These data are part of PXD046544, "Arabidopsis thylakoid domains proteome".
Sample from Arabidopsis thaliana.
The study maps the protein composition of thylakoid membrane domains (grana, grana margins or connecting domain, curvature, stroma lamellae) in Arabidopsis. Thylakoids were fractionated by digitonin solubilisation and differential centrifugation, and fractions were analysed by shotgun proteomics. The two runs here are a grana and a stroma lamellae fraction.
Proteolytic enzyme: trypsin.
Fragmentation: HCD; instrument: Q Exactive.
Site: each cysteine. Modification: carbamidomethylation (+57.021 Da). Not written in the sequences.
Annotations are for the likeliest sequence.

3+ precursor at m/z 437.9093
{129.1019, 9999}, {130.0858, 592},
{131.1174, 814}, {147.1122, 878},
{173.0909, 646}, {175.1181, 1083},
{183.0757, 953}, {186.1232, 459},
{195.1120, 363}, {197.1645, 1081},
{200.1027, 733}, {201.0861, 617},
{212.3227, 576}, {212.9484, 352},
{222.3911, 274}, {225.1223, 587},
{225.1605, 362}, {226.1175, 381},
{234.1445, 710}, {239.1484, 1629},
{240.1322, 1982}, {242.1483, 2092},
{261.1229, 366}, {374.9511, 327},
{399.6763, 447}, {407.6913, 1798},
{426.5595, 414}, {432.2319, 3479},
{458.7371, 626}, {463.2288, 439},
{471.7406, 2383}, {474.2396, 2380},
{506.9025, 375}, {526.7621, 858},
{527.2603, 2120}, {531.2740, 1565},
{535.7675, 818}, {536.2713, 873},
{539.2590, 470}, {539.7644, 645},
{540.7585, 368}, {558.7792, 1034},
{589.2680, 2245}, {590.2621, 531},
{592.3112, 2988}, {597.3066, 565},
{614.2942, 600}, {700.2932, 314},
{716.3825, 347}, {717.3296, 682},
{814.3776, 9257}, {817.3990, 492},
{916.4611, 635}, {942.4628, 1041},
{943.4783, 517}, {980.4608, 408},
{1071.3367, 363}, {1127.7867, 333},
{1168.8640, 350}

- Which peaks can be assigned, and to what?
  175.1181 is y1, 225.1605 is b2-17, 226.1175 is int(PQ), 242.1483 is int(LQ), 407.6913 is y7^2, 432.2319 is precursor-17^3, 463.2288 is y8-17^2, 471.7406 is y8^2, 474.2396 is y4, 526.7621 is y9-18^2, 527.2603 is y9-17^2, 535.7675 is y9^2, 536.2713 is y9^2 isotope, 589.2680 is y5, 592.3112 is y10^2, 700.2932 is y6-17, 717.3296 is y6, 814.3776 is y7, 942.4628 is y8

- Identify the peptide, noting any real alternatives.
  KLQKPQDGNQR
Confidence in the match: very strong